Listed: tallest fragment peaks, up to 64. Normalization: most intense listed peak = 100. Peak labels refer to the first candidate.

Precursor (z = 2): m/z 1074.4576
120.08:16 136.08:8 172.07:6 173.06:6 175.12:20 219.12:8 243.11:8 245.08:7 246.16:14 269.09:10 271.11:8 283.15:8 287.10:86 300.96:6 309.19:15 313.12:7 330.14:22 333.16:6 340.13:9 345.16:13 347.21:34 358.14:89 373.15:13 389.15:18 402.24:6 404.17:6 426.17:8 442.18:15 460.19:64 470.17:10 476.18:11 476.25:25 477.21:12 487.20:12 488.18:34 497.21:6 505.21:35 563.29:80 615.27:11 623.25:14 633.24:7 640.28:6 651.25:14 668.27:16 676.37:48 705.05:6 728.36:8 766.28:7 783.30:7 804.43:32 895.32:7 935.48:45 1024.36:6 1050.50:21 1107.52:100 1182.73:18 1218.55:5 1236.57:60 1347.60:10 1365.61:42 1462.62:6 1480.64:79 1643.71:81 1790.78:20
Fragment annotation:
  120.08 immonium F
  136.08 immonium Y
  172.07 int. GN
  173.06 b2
  175.12 y1
  219.12 int. AF
  243.11 int. GNA
  245.08 int. DE
  246.16 y2
  269.09 b3-H2O
  287.10 b3
  330.14 a4
  333.16 int. NAF
  340.13 b4-H2O
  347.21 y3
  358.14 b4
  426.17 int. FYD
  476.25 y4
  487.20 b5-H2O
  488.18 b5-NH3
  497.21 int. AFYD
  505.21 b5
  563.29 y5
  640.28 a6
  651.25 b6-NH3
  668.27 b6
  676.37 y6
  766.28 b7-NH3
  783.30 b7
  804.43 y7
  895.32 b8-NH3
  935.48 y8
  1024.36 b9-NH3
  1050.50 y9
  1107.52 y10
  1218.55 y11-H2O
  1236.57 y11
  1347.60 y12-H2O
  1365.61 y12
  1462.62 y13-H2O
  1480.64 y13
  1643.71 y14
  1790.78 y15
Suggested sequence: DGNAFYDEEGDMQLSETAR
Conf.: 99%
Other possibilities: none
Modified residues: none
Elemental formula: C88H130N24O37S
Calculated mass: 2146.8749 Da
Error: +12.0 ppm
Explained intensity: 81%
Protein match: Glutamine synthetase (glnA, A0AAW8RGU0)
Protein's organism: Carnobacterium divergens
Neutral mass: 2146.901 Da

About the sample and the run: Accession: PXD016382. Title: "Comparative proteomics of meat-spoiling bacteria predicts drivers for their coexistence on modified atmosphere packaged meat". Sample conditions: material: bacterial cells; medium: meat simulation medium; time: exponential growth phase. The digestion used trypsin. Fragmentation was carried out by HCD, with Q Exactive HF-X as the instrument.